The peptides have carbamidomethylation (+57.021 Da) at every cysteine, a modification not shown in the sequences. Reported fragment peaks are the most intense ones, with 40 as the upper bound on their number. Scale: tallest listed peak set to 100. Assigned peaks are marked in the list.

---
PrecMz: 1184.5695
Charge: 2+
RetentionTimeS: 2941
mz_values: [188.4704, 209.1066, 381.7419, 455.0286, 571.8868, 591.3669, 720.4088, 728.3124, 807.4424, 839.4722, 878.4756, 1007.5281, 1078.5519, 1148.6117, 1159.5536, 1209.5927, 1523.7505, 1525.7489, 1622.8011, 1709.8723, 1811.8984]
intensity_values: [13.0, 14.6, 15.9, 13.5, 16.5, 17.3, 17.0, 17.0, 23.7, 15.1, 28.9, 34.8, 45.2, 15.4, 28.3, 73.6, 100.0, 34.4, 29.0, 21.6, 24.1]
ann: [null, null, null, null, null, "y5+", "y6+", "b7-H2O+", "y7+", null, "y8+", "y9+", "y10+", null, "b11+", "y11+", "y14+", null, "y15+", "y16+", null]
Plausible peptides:
* DVVDETSVSNLMAEASEFGVIR [very likely]
Modified residues: none
Elemental formula: C100H162N26O38S
Monoisotopic mass: 2367.1264 Da
Share of listed intensity explained: 73%
Cleavages seen: 10 of 21
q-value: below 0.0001
Source protein: 3-oxoacyl-[acyl-carrier-protein] reductase FabG (fabG1, A0A0D8FXX1)
Protein positions: 59-80
Taxon: Ferrimicrobium acidiphilum
Specificity: one end was not made by the enzyme
Order taken from the database: D1-T6, S9-L11, F18-R22

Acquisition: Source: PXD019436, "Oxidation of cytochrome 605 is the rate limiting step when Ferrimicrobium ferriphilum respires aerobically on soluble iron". Taxonomy: Ferrimicrobium acidiphilum DSM 19497. Experimental condition: strain: DSM 19497; material: cells. Proteolysis: trypsin. Fragmentation by HCD; spectra measured on Orbitrap Fusion.